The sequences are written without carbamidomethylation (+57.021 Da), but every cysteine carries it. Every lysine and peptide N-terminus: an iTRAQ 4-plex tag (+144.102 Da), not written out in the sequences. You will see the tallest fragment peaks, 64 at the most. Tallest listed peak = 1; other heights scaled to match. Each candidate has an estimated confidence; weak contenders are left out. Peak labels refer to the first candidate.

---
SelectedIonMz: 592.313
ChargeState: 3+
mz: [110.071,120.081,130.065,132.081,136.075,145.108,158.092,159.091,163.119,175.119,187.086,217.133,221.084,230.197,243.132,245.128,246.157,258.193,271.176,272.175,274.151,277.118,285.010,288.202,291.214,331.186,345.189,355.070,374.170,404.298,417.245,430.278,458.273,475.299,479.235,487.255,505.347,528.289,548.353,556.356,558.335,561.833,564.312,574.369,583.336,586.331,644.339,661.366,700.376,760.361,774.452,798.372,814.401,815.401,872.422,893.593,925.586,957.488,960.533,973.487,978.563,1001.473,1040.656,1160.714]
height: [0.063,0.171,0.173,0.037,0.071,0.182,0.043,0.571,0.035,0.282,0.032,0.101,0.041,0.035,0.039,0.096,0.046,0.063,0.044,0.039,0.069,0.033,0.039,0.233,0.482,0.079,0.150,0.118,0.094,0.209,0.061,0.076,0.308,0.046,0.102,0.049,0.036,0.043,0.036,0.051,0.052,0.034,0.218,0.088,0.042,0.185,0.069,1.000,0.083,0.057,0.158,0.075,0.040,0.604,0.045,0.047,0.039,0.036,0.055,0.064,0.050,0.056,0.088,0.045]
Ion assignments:
y(1) +R: 175.119
y(2) +L: 288.202
y(3) +E: 417.245
y(4) +F: 564.312
y(5) +P: 661.366
y(5)^2: 331.186
y(6) +L: 774.452
y(7) +W: 960.533
b(1) +E: 274.151
b(2) +A: 345.189
b(3) +L: 458.273
b(4) +Q: 586.331
b(5) +N: 700.376
b(6) +D: 815.401
b(7) +W: 1001.473
y(1)-NH3: 158.092
y(2)-NH3: 271.176
y(5)-NH3: 644.339
b(6)-NH3: 798.372
a(1): 246.157
a(3): 430.278
a(4): 558.335
a(7): 973.487
int PF-CO: 217.133
int EL: 243.132
int PF: 245.128
int FE: 277.118
int PFE: 374.170
int LPFE: 487.255
imm(F): 120.081
imm(W): 159.091
cleaved tag: 145.108
Matches:
  EALQNDWLPFELR (confidence 0.99)
Modifications: only the fixed ones
Chemical formula: C79[13C]3H123N20[15N]O23
Bond coverage: 12 of 12
Source protein: UBX domain-containing protein 6 (Ubxn6, Q99PL6)
Species: Mus musculus
Precursor neutral mass: 1773.917 Da
Residues the ladder does not order: none

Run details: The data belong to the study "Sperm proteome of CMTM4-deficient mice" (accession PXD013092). Source species: Mus musculus. The sample: material: sperm; itraq mix: Cmtm4 knockout and wild type. For digestion, trypsin was used. The measurements were made on Q Exactive.